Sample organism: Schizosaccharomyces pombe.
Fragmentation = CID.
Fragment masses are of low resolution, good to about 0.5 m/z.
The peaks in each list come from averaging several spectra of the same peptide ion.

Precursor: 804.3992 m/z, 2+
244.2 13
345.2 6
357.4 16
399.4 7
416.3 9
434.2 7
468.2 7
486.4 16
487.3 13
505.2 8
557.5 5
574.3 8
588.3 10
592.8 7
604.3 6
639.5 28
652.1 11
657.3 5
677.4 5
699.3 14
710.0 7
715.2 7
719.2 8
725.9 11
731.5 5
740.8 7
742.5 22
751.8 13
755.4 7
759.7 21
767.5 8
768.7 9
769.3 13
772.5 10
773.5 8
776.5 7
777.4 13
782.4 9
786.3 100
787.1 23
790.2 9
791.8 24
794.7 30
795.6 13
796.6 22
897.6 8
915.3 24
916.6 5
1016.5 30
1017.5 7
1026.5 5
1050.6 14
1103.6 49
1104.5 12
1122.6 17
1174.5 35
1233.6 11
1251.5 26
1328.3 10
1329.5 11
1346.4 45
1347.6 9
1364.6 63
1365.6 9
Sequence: ASFGAASTDTNVELPK (confident, 99%)
Molecular formula: C69H110N18O26
Matched intensity: 41%
Backbone bonds with an ion: 9 of 15
Source protein: Small histone ubiquitination factor 1 (shf1, Q9UUI2)
Location: 80-95
Protein's organism: Schizosaccharomyces pombe
Order not shown by the fragments: A1-F3, G4-A5, D9-T10, N11-V12, P15-K16
Peak assignments:
y2 244.2
b4-H2O 345.2
y3 357.4
b5-H2O 416.3
b5 434.2
y4-H2O 468.2
y4 486.4
b6 505.2
b7-H2O 574.3
y13(2+) 652.1
y6 699.3
y7-H2O 782.4
b9-H2O 790.2
y8 915.3
y9 1016.5
y9+i 1017.5
y10 1103.6
b12 1122.6
y11 1174.5
b13-H2O 1233.6
b13 1251.5
b14 1364.6
b14+i 1365.6